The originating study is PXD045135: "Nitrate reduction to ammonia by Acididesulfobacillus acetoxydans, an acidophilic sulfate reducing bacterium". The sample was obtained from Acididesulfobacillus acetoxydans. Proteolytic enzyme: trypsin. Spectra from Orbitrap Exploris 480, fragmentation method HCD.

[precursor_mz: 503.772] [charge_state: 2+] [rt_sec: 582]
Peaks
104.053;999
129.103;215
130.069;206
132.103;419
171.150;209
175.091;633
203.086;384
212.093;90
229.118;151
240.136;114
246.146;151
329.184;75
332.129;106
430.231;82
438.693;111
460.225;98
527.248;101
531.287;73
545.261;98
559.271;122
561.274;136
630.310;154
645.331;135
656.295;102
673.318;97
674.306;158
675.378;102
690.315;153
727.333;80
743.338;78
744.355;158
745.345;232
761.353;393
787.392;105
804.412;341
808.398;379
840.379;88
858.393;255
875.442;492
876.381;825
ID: VVYNEVQR [very likely]
Modified residues: none; Elemental formula: C44H71N13O14; Intensity explained: 9%; Protein: 2-hydroxyglutaryl-CoA dehydratase, D-component protein (DEACI_0127, A0A8S0WVD0); Protein positions: 232-239; Species: Acididesulfobacillus acetoxydans; Observed mass: 1005.529 Da; Residues whose order the peaks leave open: E5-R8
Interpreted peaks: {"a2": 171.150, "y4": 531.287, "y5": 645.331, "y6": 808.398}
Further peaks fit a co-eluting peptide: MAEKTEANL (2+), giving y1 132.103, b2 203.086, y2 246.146, b3 332.129, b4 460.225, b5 561.274, b6 690.315, b7 761.353, y7 804.412, y8 875.442